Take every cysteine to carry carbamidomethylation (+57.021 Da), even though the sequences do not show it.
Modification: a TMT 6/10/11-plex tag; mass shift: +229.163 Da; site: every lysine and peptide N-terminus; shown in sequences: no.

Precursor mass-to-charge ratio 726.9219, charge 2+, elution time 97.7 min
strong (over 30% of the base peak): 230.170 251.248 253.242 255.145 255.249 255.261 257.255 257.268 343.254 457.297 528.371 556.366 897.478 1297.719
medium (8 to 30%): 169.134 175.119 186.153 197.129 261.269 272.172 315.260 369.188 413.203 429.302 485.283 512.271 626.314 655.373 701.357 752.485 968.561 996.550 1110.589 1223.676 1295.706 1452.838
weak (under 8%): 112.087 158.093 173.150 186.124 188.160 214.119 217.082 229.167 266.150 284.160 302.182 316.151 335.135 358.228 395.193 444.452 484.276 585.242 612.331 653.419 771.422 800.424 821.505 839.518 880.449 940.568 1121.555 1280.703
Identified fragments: {"112.087": "imm R-NH3", "158.093": "y1-NH3", "175.119": "y1", "230.170": "intact tag", "255.145": "y2-NH3", "266.150": "int(PVS-H2O)", "272.172": "y2", "284.160": "int(PVS)", "315.260": "a1", "316.151": "int(VSE)", "343.254": "b1", "369.188": "y3-NH3", "413.203": "int(PVSE)", "429.302": "a2", "457.297": "b2", "485.283": "y4", "512.271": "int(PVSEV)", "528.371": "a3", "556.366": "b3", "626.314": "int(PVSEVN)", "653.419": "b4", "701.357": "y6", "752.485": "b5", "800.424": "y7", "821.505": "b6-H2O", "839.518": "b6", "880.449": "y8-NH3", "897.478": "y8", "940.568": "a7", "968.561": "b7", "996.550": "y9", "1110.589": "y10", "1452.838": "precursor"}
Candidate sequences:
* LNVPVSEVNPR - secure
Formula: C61[13C]4H110N17[15N]O19
Monoisotopic mass: 1451.8299 Da
Precursor error: -0.5 ppm
Cleavages seen: 9 of 10
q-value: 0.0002
Source protein: Sodium/potassium-transporting ATPase subunit alpha (A0A3Q2FU86)
Species: Cyprinodon variegatus
Residues the ladder does not order: V8-N9

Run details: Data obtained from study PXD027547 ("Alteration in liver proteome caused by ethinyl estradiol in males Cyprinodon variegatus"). Species of origin: Cyprinodon variegatus. The study asks how the synthetic estrogen ethinyl estradiol changes the liver proteome of adult male sheepshead minnow. Fish were exposed to 100 ng/L ethinyl estradiol or a DMSO solvent control for 7 days. Five pools per treatment, each of three fish, were labelled in one TMT10-plex set and split into 8 fractions. Conditions of this sample: run type: fraction series; material: liver; sex: male; TMT mix: 5 ethinyl estradiol 100 ng/L pools and 5 solvent control (DMSO) pools; time: 7 days exposure. The digestion used trypsin. Spectrometer: LTQ Orbitrap Elite.